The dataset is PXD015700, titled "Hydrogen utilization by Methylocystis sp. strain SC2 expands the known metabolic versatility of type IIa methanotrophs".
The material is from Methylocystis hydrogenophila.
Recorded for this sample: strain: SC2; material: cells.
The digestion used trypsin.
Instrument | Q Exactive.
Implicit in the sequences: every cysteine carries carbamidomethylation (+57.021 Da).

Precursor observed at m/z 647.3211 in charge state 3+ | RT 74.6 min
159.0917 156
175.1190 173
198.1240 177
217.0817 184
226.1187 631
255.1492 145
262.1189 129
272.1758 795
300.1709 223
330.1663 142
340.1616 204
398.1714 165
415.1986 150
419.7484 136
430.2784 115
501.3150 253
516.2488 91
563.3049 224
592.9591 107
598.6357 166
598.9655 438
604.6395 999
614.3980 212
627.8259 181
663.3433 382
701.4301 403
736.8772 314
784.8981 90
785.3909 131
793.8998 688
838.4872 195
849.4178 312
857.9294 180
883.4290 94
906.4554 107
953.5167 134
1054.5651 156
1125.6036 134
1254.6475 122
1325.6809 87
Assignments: y1 +R at 175.12, y4 +ALA at 430.28, y5 +A at 501.32, y6 +L at 614.40, y7 +S at 701.43, y8 +H at 838.49, y8(2+) at 419.75, y9 +D at 953.52, y10 +T at 1054.57, y11 +A at 1125.60, y11(2+) at 563.30, y12 +E at 1254.65, y12(2+) at 627.83, y13 +A at 1325.68, y13(2+) at 663.34, y14(2+) +F at 736.88, y15(2+) +N at 793.90, y16(2+) +Q at 857.93, y17(2+) +P at 906.46, y17(3+) at 604.64, b3 +GAP at 226.12, b18(2+) at 883.43, y15-H2O(2+) at 784.90, y15-NH3(2+) at 785.39, y16-NH3(2+) at 849.42, a3 at 198.12, int(TD) at 217.08, int(NF) at 262.12, int(PQN) at 340.16
Candidates, best first:
1) GAPQNFAEATDHSLAALAR [90%]
Modified residues: none | Molecular formula: C83H130N26O28 | Calculated mass: 1938.9548 Da | Mass error: -6.9 ppm | Cleavages seen: 15 of 18